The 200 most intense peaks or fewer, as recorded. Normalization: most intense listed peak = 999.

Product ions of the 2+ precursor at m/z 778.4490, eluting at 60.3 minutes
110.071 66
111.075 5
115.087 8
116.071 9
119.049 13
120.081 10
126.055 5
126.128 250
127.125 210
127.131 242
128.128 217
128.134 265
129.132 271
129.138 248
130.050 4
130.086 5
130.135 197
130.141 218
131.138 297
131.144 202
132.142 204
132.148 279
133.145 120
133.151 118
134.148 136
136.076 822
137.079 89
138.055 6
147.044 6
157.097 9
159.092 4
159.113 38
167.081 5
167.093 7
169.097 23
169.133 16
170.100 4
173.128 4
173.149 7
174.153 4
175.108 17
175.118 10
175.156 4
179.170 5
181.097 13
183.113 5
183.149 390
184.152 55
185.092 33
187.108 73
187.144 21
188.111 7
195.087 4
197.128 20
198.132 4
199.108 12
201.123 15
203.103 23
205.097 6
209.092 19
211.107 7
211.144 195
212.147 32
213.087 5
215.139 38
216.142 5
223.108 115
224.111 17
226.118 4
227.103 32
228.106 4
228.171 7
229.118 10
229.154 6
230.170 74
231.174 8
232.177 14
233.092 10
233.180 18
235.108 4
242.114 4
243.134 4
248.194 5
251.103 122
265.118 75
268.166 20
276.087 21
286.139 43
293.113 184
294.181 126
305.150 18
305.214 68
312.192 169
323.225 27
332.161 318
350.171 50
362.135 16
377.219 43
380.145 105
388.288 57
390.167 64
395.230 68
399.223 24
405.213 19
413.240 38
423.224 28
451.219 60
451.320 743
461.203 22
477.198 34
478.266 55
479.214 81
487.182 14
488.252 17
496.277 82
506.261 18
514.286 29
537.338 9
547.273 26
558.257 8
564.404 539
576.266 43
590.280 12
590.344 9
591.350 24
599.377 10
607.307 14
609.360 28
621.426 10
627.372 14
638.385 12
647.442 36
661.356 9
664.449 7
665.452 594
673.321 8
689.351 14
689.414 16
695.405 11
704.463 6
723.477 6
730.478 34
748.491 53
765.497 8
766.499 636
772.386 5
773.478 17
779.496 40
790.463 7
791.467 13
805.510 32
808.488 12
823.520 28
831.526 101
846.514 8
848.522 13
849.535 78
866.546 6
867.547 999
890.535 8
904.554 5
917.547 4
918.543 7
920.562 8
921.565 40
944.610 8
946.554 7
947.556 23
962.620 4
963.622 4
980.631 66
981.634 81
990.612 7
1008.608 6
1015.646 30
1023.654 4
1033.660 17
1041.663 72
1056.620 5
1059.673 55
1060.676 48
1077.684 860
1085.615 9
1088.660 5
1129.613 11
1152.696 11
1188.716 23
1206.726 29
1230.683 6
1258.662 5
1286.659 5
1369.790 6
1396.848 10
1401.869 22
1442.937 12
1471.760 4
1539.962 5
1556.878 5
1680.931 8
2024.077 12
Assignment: VSYEPITTTLK[TMTpro], firm
PTMs: a TMTpro tag on K11
Molecular formula: C65[13C]7H119N13[15N]2O22
Monoisotopic mass: 1554.8830 Da
Error: +0.3 ppm
Matched intensity: 86%
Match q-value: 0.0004
Measured neutral mass: 1554.883 Da
Peak identities: 126.128 tag reporter; 127.125 tag reporter; 127.131 tag reporter; 128.128 tag reporter; 128.134 tag reporter; 129.132 tag reporter; 129.138 tag reporter; 130.135 tag reporter; 130.141 tag reporter; 131.138 tag reporter; 131.144 tag reporter; 132.142 tag reporter; 132.148 tag reporter; 133.145 tag reporter; 133.151 tag reporter; 134.148 tag reporter; 136.076 Y immonium; 137.079 Y immonium isotope; 159.113 a2; 169.097 b2-H2O; 170.100 b2-H2O isotope; 175.108 internal TT-CO; 183.149 internal PI-CO; 184.152 internal PI-CO isotope; 185.092 internal TT-H2O; 187.108 b2; 187.144 internal IT-CO; 188.111 b2 isotope; 197.128 internal IT-H2O; 198.132 internal IT-H2O isotope; 199.108 internal EP-CO; 203.103 internal TT; 209.092 internal EP-H2O; 211.144 internal PI; 212.147 internal PI isotope; 215.139 internal IT; 216.142 internal IT isotope; 223.108 internal SY-CO; 224.111 internal SY-CO isotope; 227.103 internal EP; 228.106 internal EP isotope; 233.092 internal SY-H2O; 251.103 internal SY; 265.118 internal YE-CO; 293.113 internal YE; 294.181 internal PIT-H2O; 305.214 whole tag; 312.192 internal PIT; 332.161 b3-H2O; 350.171 b3; 362.135 internal SYE-H2O; 380.145 internal SYE; 390.167 internal YEP; 413.240 internal PITT; 451.219 a4; 451.320 y1; 461.203 b4-H2O; 477.198 internal SYEP; 479.214 b4; 514.286 internal PITTT; 558.257 b5-H2O; 564.404 y2; 576.266 b5; 627.372 internal PITTTL; 647.442 y3-H2O; 661.356 a6; 665.452 y3; 689.351 b6; 748.491 y4-H2O; 766.499 y4; 772.386 b7-H2O; 849.535 y5-H2O; 867.547 y5; 962.620 y6-H2O; 963.622 y6-H2O isotope; 980.631 y6; 981.634 y6 isotope; 1059.673 y7-H2O; 1060.676 y7-H2O isotope; 1077.684 y7; 1188.716 y8-H2O; 1206.726 y8; 1369.790 y9

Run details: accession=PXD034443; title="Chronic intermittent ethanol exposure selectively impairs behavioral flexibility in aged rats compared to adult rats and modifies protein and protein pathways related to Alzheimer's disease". Species sampled: Rattus norvegicus. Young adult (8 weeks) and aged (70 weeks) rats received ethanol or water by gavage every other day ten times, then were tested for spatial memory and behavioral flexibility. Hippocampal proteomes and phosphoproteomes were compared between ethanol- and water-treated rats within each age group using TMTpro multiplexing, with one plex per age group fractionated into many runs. Sample conditions: material: hippocampus; time: young adult (8 weeks old at start); tmt mix: ethanol gavage and water gavage rats; fraction: 22. The protein sample was treated with trypsin for digestion. Acquisition instrument: Q Exactive HF.